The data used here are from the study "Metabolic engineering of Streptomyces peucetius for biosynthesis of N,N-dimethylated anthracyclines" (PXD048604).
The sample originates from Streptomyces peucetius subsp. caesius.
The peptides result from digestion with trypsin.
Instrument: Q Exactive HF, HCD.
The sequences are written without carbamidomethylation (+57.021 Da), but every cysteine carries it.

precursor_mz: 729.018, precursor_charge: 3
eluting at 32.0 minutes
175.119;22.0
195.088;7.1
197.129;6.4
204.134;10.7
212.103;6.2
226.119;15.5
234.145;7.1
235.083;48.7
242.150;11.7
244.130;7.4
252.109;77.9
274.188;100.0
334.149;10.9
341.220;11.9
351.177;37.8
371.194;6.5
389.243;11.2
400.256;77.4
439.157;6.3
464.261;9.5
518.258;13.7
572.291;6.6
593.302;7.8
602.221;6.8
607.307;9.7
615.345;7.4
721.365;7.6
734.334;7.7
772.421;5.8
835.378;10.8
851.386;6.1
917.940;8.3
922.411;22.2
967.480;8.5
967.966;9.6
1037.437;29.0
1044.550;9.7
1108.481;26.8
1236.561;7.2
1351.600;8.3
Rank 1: NHVLEQLDKADSTTDEDVR
Reliability: 99%
Not ruled out: n/a
Chemical formula: C89H145N27O37
Intensity explained: 69%
From protein: NAD(P)/FAD-dependent oxidoreductase (OGH68_14210, A0ABY6I8F8)
Position in protein: 143-161
Measured neutral mass: 2184.032 Da
Interpreted peaks: 175.12 [y1] | 235.08 [b2-NH3] | 242.15 [internal-QL] | 244.13 [internal-DK] | 252.11 [b2] | 274.19 [y2] | 334.15 [b3-NH3] | 351.18 [b3] | 371.19 [internal-LEQ] | 464.26 [b4] | 518.26 [y4] | 593.30 [b5] | 721.37 [b6] | 734.33 [y6] | 835.38 [y7] | 917.94 [y16++] | 922.41 [y8] | 967.48 [y17++] | 1037.44 [y9] | 1108.48 [y10] | 1236.56 [y11] | 1351.60 [y12]